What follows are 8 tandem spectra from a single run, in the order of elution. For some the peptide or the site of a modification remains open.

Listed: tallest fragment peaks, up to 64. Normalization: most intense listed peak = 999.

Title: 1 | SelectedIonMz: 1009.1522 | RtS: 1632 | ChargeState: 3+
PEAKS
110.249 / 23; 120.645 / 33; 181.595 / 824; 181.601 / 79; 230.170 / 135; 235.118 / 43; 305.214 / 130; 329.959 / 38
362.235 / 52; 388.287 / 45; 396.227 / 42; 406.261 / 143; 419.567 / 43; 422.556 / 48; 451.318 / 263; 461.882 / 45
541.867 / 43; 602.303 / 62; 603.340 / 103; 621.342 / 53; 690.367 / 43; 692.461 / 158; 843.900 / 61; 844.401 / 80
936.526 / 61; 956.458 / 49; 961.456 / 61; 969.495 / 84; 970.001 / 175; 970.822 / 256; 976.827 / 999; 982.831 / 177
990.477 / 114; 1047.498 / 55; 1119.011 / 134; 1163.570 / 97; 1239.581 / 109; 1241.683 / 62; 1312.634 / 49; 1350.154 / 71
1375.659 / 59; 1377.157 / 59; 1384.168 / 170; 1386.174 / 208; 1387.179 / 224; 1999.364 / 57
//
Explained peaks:
- 305.214: tag ion
- 406.261: b1
- 451.318: y1
- 602.303: b9-98^2
- 603.340: b3-98
- 621.342: y8^2
- 690.367: b4-98
- 692.461: y3
- 843.900: b13-98^2
- 844.401: b13-98^2+i
- 936.526: y5
- 969.495: y14^2
- 970.001: y14^2+i
- 990.477: b7-98
- 1047.498: b8-98
- 1241.683: y8
Sequence: [TMTpro]-TQS[Phospho]SGQDGRPQEEPHAEDLQK[TMTpro] (80%); else [TMTpro]-TQSS[Phospho]GQDGRPQEEPHAEDLQK[TMTpro] (15%)
Protein's organism: Mus musculus

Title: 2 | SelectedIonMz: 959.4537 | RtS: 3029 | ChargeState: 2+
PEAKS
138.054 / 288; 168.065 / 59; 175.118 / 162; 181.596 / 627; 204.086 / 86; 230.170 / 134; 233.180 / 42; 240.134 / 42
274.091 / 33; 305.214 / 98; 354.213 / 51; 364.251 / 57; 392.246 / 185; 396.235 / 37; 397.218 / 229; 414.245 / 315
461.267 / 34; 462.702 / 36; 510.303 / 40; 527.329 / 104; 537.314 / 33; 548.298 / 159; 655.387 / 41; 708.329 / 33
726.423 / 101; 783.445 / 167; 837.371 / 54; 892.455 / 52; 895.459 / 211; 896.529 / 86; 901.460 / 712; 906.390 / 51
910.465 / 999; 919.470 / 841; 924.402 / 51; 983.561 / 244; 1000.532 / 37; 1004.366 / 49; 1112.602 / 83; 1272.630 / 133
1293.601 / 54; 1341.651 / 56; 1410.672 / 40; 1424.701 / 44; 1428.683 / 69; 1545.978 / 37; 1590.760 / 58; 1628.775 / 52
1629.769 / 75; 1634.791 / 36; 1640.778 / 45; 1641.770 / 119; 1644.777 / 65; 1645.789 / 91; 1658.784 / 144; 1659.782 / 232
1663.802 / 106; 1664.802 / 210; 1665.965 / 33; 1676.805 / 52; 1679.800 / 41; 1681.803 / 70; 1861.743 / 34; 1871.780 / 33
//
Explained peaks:
- 175.118: y1
- 240.134: int PAA
- 305.214: tag ion
- 364.251: a1
- 392.246: b1
- 396.235: y4-18
- 397.218: y4-17
- 414.245: y4
- 461.267: b2-18
- 510.303: y5-17
- 527.329: y5
- 548.298: b3-98
- 655.387: y6
- 708.329: b4-98
- 726.423: y7
- 783.445: y8
- 837.371: b5-98
- 896.529: y9
- 910.465: parent-98^2
- 924.402: b6-98
- 983.561: y10
- 1004.366: b6-18
- 1112.602: y11
- 1272.630: y12
- 1293.601: b10-98
- 1341.651: y13-98
- 1428.683: y14-98
Sequence: [TMTpro]-SSS[Phospho]C[Carbamidomethyl]ESLGAQLPAAR (85%); else [TMTpro]-SS[Phospho]SC[Carbamidomethyl]ESLGAQLPAAR (15%)
Formula: C69[13C]7H130N21[15N]2O30PS
Monoisotopic mass: 1916.8988 Da
Precursor mass error: -3.1 ppm
Protein's organism: Mus musculus
Stretches of unproven order: S2-S3, P12-A14

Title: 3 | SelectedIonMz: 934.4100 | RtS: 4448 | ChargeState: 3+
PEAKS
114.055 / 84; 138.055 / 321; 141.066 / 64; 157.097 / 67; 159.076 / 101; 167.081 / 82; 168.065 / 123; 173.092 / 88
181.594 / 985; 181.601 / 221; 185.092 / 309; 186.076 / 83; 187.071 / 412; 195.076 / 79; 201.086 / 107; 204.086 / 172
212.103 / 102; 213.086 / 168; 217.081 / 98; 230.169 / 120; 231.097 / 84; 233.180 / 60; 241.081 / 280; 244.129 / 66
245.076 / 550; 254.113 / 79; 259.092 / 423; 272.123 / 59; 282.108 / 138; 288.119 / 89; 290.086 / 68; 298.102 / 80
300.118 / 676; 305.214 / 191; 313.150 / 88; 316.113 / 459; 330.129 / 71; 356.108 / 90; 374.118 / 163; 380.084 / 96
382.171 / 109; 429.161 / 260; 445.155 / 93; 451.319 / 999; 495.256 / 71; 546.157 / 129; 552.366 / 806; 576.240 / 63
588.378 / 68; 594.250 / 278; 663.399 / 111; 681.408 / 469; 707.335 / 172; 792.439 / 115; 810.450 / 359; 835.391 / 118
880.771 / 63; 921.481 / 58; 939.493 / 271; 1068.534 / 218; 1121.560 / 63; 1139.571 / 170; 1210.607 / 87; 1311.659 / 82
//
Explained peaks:
- 114.055: b1
- 157.097: a2
- 159.076: int AD-28
- 167.081: b2-18
- 173.092: int TA
- 185.092: b2
- 187.071: int AD
- 201.086: int AE
- 213.086: int PD
- 217.081: int DE-28
- 231.097: int ET
- 241.081: int EE-18
- 244.129: int TAA
- 245.076: int DE
- 259.092: int EE
- 272.123: a3
- 282.108: b3-18
- 298.102: int ADE-18
- 300.118: b3
- 305.214: tag ion
- 313.150: int PSGA
- 316.113: int ADE
- 330.129: int AEE
- 356.108: int DEE-18
- 374.118: int DEE
- 380.084: int PDS[Phospho]
- 429.161: b4
- 445.155: int ADEE
- 451.319: y1
- 552.366: y2
- 663.399: y3-18
- 681.408: y3
- 792.439: y4-18
- 810.450: y4
- 921.481: y5-18
- 939.493: y5
- 1068.534: y6
- 1121.560: y7-18
- 1139.571: y7
- 1210.607: y8
- 1311.659: y9
Sequence: [Acetyl]-AADEEPDS[Phospho]PSGALQTAAEEEETK[TMTpro] (85%); else [Acetyl]-AADEEPDSPS[Phospho]GALQTAAEEEETK[TMTpro] (10%)
Formula: C106[13C]7H179N26[15N]2O52P
Monoisotopic mass: 2800.2136 Da
Precursor mass error: -1.9 ppm
Protein's organism: Mus musculus
Stretches of unproven order: E5-Q14

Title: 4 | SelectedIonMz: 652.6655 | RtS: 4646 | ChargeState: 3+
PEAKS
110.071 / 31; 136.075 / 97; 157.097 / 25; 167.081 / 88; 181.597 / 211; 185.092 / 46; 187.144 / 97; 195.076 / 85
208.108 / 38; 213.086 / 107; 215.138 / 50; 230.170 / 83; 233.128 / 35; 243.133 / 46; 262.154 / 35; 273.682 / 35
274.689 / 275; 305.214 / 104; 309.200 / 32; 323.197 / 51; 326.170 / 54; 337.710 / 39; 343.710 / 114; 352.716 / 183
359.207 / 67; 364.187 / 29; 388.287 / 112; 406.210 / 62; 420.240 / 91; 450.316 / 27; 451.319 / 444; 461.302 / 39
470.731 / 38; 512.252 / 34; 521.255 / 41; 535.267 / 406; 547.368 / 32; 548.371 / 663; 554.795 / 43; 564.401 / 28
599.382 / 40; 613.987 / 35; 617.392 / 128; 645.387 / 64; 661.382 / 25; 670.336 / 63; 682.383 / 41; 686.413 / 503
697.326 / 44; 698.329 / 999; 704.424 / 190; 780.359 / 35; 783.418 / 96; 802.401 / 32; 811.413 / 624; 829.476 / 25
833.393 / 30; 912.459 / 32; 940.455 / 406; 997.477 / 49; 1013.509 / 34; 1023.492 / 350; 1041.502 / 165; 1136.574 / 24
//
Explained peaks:
- 136.075: Imm-Y
- 187.144: int TL-28
- 215.138: int TL
- 243.133: int LE
- 274.689: y2^2
- 305.214: tag ion
- 309.200: y3-98^2
- 352.716: y4-98^2
- 420.240: b1
- 451.319: y1
- 535.267: b2
- 548.371: y2
- 617.392: y3-98
- 670.336: a3
- 698.329: b3
- 704.424: y4-98
- 783.418: a4
- 802.401: y4
- 811.413: b4
- 912.459: a5
- 940.455: b5
- 1013.509: a6
- 1023.492: b6-18
- 1041.502: b6
- 1136.574: b7-18
Sequence: [TMTpro]-DDYLETLSS[Phospho]PK[TMTpro] (98%)
Formula: C71[13C]14H137N14[15N]4O31P
Monoisotopic mass: 1954.9786 Da
Precursor mass error: -2.0 ppm
Protein's organism: Mus musculus
Stretches of unproven order: S8-S9

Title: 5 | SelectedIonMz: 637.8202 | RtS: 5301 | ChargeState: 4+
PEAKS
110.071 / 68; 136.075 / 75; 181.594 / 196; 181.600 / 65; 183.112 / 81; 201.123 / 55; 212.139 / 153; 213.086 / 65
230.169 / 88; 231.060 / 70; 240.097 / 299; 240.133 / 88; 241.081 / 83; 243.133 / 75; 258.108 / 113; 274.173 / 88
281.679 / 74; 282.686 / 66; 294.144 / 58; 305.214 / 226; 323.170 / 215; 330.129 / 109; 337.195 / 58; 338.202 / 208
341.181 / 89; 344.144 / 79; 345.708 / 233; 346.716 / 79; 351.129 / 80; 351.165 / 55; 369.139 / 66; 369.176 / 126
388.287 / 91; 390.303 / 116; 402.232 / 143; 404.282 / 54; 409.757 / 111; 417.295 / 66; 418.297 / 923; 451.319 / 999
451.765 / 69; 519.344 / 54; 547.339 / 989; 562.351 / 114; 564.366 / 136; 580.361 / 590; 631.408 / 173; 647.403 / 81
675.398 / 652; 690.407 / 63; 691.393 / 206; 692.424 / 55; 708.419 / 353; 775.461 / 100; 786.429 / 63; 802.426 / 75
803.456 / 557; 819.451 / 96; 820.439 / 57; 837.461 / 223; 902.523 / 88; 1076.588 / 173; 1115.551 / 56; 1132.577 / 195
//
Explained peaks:
- 231.060: int DD
- 240.097: int EQ-18
- 243.133: int LE
- 258.108: int EQ
- 281.679: y2-18^2
- 305.214: tag ion
- 330.129: int VDD
- 344.144: int DDL
- 345.708: y3-18^2
- 390.303: a1
- 418.297: b1
- 451.319: y1
- 519.344: a2
- 547.339: b2
- 562.351: y2-18
- 580.361: y2
- 647.403: a3
- 675.398: b3
- 690.407: y3-18
- 691.393: y3-17
- 708.419: y3
- 775.461: a4
- 786.429: b4-17
- 803.456: b4
- 819.451: y4-18
- 820.439: y4-17
- 837.461: y4
- 902.523: b5
- 1076.588: y7-98
- 1115.551: b7-17
- 1132.577: b7
Sequence: [TMTpro]-LEQQVDDLEGS[Phospho]LEQEK[TMTpro] (99%)
Formula: C93[13C]14H177N22[15N]4O42P
Monoisotopic mass: 2547.2602 Da
Precursor mass error: -3.3 ppm
Stretches of unproven order: L8-L12

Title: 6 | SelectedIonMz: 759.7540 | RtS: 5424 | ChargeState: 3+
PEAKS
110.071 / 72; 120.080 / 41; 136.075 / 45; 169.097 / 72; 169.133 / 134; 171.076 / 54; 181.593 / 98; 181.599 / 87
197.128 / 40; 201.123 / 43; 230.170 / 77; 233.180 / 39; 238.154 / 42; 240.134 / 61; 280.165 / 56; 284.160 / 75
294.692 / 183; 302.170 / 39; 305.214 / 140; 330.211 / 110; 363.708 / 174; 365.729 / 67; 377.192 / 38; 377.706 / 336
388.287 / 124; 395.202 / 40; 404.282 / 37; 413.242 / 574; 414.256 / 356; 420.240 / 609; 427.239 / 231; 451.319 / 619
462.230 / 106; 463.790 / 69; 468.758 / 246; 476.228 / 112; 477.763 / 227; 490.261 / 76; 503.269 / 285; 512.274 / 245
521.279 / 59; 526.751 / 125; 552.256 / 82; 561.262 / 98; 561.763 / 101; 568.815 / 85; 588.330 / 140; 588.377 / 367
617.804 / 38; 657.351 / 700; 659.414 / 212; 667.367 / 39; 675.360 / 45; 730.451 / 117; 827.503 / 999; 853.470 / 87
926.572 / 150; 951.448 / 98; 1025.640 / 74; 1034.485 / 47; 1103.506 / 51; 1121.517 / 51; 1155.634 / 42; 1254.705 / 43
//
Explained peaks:
- 110.071: Imm-H
- 169.097: int PA
- 169.133: int PV-28
- 197.128: int PV
- 201.123: int VT
- 240.134: int PAA
- 284.160: int TSL-18
- 294.692: y2^2
- 302.170: int TSL
- 305.214: tag ion
- 330.211: y3^2
- 365.729: y4^2
- 377.192: int PAAH
- 414.256: y5^2
- 420.240: b1
- 451.319: y1
- 463.790: y6^2
- 588.330: b3
- 588.377: y2
- 657.351: b4-98
- 659.414: y3
- 730.451: y4
- 827.503: y5
- 853.470: b6-98
- 926.572: y6
- 951.448: b6
- 1025.640: y7
- 1034.485: b7-18
- 1121.517: b8-18
Sequence: [TMTpro]-DPAS[Phospho]PVTSLVVPAAHK[TMTpro] (99%)
Formula: C87[13C]14H168N21[15N]4O31P
Monoisotopic mass: 2276.2427 Da
Precursor mass error: -1.1 ppm
Protein's organism: Mus musculus
Stretches of unproven order: P2-A3, S4-V6, T7-L9

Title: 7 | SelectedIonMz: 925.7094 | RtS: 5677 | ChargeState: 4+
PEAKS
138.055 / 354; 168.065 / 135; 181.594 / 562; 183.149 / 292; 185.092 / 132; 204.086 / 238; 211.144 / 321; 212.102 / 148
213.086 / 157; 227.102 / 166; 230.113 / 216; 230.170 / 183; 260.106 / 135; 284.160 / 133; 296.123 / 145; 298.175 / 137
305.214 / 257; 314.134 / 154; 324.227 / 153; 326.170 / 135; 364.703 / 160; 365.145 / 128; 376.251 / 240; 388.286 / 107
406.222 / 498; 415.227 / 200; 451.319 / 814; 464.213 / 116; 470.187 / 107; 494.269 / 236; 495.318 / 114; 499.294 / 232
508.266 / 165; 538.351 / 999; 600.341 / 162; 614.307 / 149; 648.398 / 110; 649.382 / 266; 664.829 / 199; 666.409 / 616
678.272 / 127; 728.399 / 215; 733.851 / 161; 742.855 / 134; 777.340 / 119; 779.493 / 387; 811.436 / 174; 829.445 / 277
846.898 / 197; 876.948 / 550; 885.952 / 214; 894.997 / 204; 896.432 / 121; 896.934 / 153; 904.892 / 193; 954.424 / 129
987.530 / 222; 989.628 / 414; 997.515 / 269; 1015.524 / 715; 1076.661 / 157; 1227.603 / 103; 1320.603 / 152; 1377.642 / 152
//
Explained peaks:
- 183.149: int PL-28
- 185.092: int SP
- 211.144: int PL
- 212.102: int TQ-18
- 213.086: int PD
- 227.102: int PE
- 230.113: int TQ
- 260.106: int MQ
- 296.123: int PDT-18
- 298.175: int SPL
- 305.214: tag ion
- 314.134: int PDT
- 324.227: int PLL
- 326.170: int PEV
- 364.703: b4^2
- 406.222: b5-18^2
- 415.227: b5^2
- 451.319: y1
- 495.318: y6^2
- 499.294: b2
- 508.266: b6^2
- 538.351: y2
- 600.341: b3
- 614.307: b8^2
- 648.398: y3-18
- 649.382: y3-17
- 664.829: b9^2
- 666.409: y3
- 728.399: b4
- 742.855: b11-98^2
- 779.493: y4
- 811.436: b5-18
- 829.445: b5
- 904.892: b13^2
- 954.424: b14^2
- 987.530: a6
- 989.628: y6
- 997.515: b6-18
- 1015.524: b6
- 1076.661: y7
- 1227.603: b8
Sequence: [TMTpro]-GHTQTWPDTSS[Phospho]PEVMQTQVESPLLQSK[TMTpro] (80%); else [TMTpro]-GHTQTWPDTS[Phospho]SPEVMQTQVESPLLQSK[TMTpro] (15%)
Protein's organism: Mus musculus

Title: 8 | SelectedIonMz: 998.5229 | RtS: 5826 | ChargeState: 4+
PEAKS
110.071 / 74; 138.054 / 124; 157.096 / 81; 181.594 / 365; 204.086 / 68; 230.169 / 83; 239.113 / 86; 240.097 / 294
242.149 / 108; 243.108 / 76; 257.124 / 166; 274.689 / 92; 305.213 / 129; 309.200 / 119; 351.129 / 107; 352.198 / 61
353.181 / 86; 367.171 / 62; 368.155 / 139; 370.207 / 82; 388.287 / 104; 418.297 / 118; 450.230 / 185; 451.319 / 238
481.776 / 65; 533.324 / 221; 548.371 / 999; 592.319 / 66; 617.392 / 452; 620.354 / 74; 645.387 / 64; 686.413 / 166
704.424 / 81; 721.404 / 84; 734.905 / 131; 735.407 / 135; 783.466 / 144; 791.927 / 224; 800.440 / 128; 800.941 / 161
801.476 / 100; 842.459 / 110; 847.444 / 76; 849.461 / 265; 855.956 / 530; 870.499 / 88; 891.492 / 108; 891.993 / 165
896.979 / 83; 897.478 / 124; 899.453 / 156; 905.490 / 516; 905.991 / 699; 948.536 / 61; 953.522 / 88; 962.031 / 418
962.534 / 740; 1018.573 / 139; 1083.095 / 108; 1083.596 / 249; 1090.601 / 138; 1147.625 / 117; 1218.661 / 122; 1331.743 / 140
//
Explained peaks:
- 110.071: Imm-H
- 242.149: int QL
- 243.108: int NQ
- 257.124: int QQ
- 274.689: y2^2
- 305.213: tag ion
- 309.200: y3-98^2
- 370.207: int QLQ
- 418.297: b1
- 450.230: y5^2
- 451.319: y1
- 533.324: b2
- 548.371: y2
- 617.392: y3-98
- 620.354: b3
- 704.424: y4-98
- 721.404: b4
- 734.905: b10^2
- 735.407: b10^2+i
- 791.927: b11^2
- 801.476: y5-98
- 847.444: b12-17^2
- 849.461: b5
- 855.956: b12^2
- 896.979: b13-17^2
- 897.478: b13-17^2+i
- 899.453: y5
- 905.490: b13^2
- 905.991: b13^2+i
- 953.522: b14-17^2
- 962.031: b14^2
- 962.534: b14^2+i
- 1018.573: b15^2
- 1083.095: b16^2
- 1083.596: b16^2+i
- 1090.601: b7
- 1218.661: b8
- 1331.743: b9
Sequence: [TMTpro]-LDSTQLQQLHNQVLLEQQQLQNTSPSS[Phospho]PK[TMTpro] (99%)
Formula: C156[13C]14H283N44[15N]4O59P
Monoisotopic mass: 3990.0709 Da
Precursor mass error: -2.1 ppm
Protein's organism: Mus musculus
Stretches of unproven order: L6-Q7, Q17-S24, P25-S27

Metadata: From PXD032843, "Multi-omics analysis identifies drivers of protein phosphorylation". The sample derives from Mus musculus. Recorded for this sample: strain: Collaborative Cross strains (mixed in multiplex); material: heart; treatment: fasted 6 hours; extract: Fe-NTA phosphopeptide enrichment; multiplexed samples: male and female mice of 58 Collaborative Cross strains plus pooled reference. Digest: trypsin. Fragmentation technique: HCD.